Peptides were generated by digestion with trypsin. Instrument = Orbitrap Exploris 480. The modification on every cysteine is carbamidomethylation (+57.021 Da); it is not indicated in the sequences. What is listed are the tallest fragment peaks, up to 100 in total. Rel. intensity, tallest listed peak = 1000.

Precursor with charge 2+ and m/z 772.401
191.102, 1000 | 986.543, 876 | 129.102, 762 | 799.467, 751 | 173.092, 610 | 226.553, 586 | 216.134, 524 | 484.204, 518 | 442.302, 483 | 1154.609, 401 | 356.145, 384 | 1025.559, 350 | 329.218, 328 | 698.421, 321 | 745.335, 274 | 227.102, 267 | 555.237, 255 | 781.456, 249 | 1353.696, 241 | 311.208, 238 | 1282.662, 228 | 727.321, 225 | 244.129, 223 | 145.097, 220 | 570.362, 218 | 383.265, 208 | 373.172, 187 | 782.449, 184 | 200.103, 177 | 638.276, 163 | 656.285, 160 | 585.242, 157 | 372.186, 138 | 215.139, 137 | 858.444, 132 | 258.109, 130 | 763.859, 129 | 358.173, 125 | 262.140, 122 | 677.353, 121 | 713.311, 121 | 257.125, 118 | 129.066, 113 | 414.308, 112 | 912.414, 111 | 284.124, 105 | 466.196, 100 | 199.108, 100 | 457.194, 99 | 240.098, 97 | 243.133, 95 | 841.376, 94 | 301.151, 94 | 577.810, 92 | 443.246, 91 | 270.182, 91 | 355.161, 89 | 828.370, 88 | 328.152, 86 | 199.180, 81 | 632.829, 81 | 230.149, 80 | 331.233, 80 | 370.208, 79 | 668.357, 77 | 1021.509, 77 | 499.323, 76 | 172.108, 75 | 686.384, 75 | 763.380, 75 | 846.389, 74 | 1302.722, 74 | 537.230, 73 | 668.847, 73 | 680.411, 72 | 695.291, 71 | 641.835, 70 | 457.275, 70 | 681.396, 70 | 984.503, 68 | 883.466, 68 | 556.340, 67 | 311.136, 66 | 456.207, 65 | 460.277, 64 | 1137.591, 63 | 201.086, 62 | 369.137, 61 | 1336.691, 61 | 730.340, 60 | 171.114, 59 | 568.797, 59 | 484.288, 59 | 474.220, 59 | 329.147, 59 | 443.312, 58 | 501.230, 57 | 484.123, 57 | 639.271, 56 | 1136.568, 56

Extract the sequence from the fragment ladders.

A neutral mass of 1542.787 Da follows from the precursor at m/z 772.401 with charge 2+.

Here is the y series, read from the C-terminus and starting from water plus a proton (19.018):
y2 191.102: +172.084 = a gap, perhaps A + T
y3 262.140: +71.038 = A
y? 745.335: +483.195 = a gap (residues unknown)
y? 846.389: +101.054 = T
Taking the last y ion from MH+ leaves 697.41 = a gap (residues unknown)

Stepping through the b ions from the N-terminus, beginning from a proton (1.007):
b2 216.134: +215.127 = a gap, perhaps K + S
b3 329.218: +113.084 = L/I
b4 442.302: +113.084 = L/I
b5 499.323: +57.021 = G
b6 570.362: +71.039 = A
b7 698.421: +128.059 = Q
b8 799.467: +101.046 = T
b10 1025.559: +226.092 = a gap, perhaps E + P
b11 1154.609: +129.050 = E
b12 1282.662: +128.053 = Q
b13 1353.696: +71.034 = A
Whole peptide (MH+, less water) minus the last b ion: 172.09 = a gap, perhaps A + T

What the steps support is <gap 215.127>LLGAQT<gap 226.092>EQA<gap 172.084>; they leave the rest open. L is written for L/I.

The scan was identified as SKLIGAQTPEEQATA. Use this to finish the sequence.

The gap of 215.127 is SK, calculated 215.127.
The gap of 226.092 is PE, calculated 226.095.
The gap of 172.084 is TA, calculated 172.085.
Whole peptide: calculated 1542.789 Da, measured 1542.787.

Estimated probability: 99%
What each peak is: int GA at 129.066, int IG at 171.114, int AQ-CO at 172.108, y2-H2O at 173.092, y2 at 191.102, b2-NH3 at 199.108, int AQ at 200.103, b2 at 216.134, int PE at 227.102, int EQ-H2O at 240.098, y3-H2O at 244.129, int GAQ at 257.125, int EQ at 258.109, y3 at 262.140, int AQT at 301.151, int EQA-H2O at 311.136, b3-H2O at 311.208, int TPE at 328.152, int EQA at 329.147, b3 at 329.218, int PEE at 356.145, int GAQT at 358.173, int IGAQ at 370.208, y4-H2O at 372.186, y4-NH3 at 373.172, a4 at 414.308, b4 at 442.302, int QTPE at 456.207, int TPEE at 457.194, int PEEQ at 484.204, b5 at 499.323, y5-H2O at 501.230, int PEEQA at 555.237, b11-H2O++ at 568.797, b6 at 570.362, b11++ at 577.810, b12-H2O++ at 632.829, b12++ at 641.835, int PEEQAT at 656.285, b13-NH3++ at 668.847, b13++ at 677.353, b7-H2O at 680.411, b7-NH3 at 681.396, b7 at 698.421, y7-H2O at 727.321, y7 at 745.335, b8-H2O at 781.456, b8 at 799.467, y8-H2O at 828.370, y8 at 846.389, b10 at 1025.559, b11 at 1154.609, b12 at 1282.662, b13 at 1353.696